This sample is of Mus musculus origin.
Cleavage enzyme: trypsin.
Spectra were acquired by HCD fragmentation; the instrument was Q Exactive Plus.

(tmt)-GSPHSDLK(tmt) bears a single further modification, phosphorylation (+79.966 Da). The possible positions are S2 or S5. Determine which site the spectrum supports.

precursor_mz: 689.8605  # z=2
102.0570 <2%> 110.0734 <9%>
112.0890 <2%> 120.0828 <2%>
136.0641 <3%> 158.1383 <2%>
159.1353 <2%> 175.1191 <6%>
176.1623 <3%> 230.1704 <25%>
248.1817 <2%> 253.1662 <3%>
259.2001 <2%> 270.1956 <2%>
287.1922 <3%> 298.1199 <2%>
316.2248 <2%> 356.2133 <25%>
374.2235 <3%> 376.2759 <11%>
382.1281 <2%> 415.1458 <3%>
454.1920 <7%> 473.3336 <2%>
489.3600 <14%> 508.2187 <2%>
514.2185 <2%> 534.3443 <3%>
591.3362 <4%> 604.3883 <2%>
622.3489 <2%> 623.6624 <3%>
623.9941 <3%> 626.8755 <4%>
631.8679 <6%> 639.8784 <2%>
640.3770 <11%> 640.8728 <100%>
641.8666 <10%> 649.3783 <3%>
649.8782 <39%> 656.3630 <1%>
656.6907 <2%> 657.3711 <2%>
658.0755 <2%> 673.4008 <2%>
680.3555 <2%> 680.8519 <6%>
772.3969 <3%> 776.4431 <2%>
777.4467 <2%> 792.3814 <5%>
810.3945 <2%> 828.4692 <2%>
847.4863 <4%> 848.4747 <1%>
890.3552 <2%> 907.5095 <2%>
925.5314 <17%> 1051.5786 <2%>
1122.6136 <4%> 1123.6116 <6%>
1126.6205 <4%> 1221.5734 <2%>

Modification site S2, peptide (tmt)-GS(ph)PHSDLK(tmt). The assignment to S2 agrees with b2 at 454.1920 and y6 at 925.5314, while the assignment to S5 does not.

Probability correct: 0.99
Labelled peaks:
| m/z | ion |
|---|---|
| 110.0734 | Imm-H |
| 230.1704 | cleaved tag |
| 259.2001 | a1 |
| 287.1922 | b1 |
| 356.2133 | b2-H3PO4 |
| 376.2759 | y1 |
| 454.1920 | b2 |
| 489.3600 | y2 |
| 604.3883 | y3 |
| 640.8728 | precursor-H3PO4²⁺ |
| 680.8519 | precursor-H2O²⁺ |
| 792.3814 | b6-H3PO4 |
| 890.3552 | b6 |
| 925.5314 | y6 |